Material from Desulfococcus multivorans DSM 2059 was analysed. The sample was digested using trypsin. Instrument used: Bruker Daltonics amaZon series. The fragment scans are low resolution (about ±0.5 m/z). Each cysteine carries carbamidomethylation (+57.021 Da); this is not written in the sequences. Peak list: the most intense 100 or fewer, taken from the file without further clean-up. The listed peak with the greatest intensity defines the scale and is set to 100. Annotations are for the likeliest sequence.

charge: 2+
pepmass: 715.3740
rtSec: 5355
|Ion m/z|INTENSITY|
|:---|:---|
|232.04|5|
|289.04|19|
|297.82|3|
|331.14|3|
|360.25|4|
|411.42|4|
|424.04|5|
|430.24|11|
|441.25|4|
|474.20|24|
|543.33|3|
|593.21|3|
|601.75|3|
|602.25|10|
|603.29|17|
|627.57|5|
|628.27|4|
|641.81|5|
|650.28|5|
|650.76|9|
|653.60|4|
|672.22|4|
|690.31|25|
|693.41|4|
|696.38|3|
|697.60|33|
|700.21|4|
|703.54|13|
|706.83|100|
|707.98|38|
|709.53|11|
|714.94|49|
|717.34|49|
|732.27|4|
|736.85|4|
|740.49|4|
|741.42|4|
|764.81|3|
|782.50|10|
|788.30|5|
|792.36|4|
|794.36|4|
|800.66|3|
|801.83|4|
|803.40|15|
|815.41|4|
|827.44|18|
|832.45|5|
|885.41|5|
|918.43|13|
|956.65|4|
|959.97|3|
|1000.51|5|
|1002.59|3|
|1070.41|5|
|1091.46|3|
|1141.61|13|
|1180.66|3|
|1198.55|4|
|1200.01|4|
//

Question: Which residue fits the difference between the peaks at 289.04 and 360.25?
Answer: Measured gap 71.21 versus residue mass 71.04: a match to alanine (A).

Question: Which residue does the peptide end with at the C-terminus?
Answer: Arginine (R)

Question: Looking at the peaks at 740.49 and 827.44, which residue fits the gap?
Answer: The separation is 86.95, consistent with serine (S) at residue mass 87.03.

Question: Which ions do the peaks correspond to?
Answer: y2 = 289.04; y3 = 360.25; y4 = 474.20; y5 = 603.29; y6 = 690.31; y7 = 803.40; y8 = 918.43; y11²⁺ = 602.25; b4 = 411.42; b7 = 740.49; b8 = 827.44; b9 = 956.65; b11 = 1141.61; y6-H2O = 672.22; prec-H2O²⁺ = 706.83

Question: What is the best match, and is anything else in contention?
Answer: ILLATDLSENANR (99%)

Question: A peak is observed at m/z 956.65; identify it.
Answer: Assignment for m/z 956.65: b9, i.e. the first 9 residues (ILLATDLSE), charge 1+.

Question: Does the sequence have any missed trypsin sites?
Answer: The peptide contains none.